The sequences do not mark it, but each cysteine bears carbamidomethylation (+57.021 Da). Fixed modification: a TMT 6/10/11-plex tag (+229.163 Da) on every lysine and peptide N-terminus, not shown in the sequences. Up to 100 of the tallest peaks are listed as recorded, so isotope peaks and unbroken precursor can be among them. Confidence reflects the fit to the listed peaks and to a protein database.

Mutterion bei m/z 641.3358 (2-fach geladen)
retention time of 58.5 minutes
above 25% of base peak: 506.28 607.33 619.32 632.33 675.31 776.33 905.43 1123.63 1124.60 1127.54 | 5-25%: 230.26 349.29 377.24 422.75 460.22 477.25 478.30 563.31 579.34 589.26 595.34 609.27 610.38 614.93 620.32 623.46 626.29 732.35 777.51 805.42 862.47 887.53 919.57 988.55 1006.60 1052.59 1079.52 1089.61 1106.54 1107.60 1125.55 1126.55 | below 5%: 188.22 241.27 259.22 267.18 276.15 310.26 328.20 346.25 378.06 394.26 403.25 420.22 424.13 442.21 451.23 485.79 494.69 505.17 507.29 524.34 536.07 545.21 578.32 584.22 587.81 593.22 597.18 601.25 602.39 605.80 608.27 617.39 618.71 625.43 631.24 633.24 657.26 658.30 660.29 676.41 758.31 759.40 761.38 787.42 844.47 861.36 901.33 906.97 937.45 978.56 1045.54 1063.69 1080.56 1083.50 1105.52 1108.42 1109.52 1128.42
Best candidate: FETPTGGSTR
Est. probability: 99%
Modified residues: only the fixed ones
Formula: C52[13C]4H89N14[15N]O19
Calculated mass: 1280.6564 Da
Error: +0.5 ppm
Intensity explained: 55%
Species: Paratrimastix pyriformis
Precursor neutral mass: 1280.657 Da
Order not shown by the fragments: none
Labelled peaks: 420.22 [y4], 477.25 [y5], 578.32 [y6], 675.31 [y7], 776.33 [y8], 905.43 [y9], 377.24 [b1], 506.28 [b2], 607.33 [b3], 805.42 [b5], 862.47 [b6], 919.57 [b7], 1006.60 [b8], 1107.60 [b9], 259.22 [y2-NH3], 403.25 [y4-NH3], 460.22 [y5-NH3], 230.26 [y5-H2O^2], 657.26 [y7-H2O], 658.30 [y7-NH3], 758.31 [y8-H2O], 589.26 [b3-H2O], 787.42 [b5-H2O], 844.47 [b6-H2O], 988.55 [b8-H2O], 1089.61 [b9-H2O], 349.29 [a1], 478.30 [a2], 579.34 [a3], 1079.52 [a9], 632.33 [prec-H2O^2], 378.06 [b1 iso1], 507.29 [b2 iso1], 608.27 [b3 iso1], 1108.42 [b9 iso1]

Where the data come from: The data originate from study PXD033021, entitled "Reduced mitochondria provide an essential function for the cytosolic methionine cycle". This one is from Paratrimastix pyriformis. Experimental condition: material: cells; tmt channels: differential centrifugation subcellular fractions (LOPIT). Proteolysis was carried out with trypsin. Peptides were fragmented with CID and the spectra were recorded on Orbitrap Fusion. The fragment scans are low resolution (about ±0.5 m/z).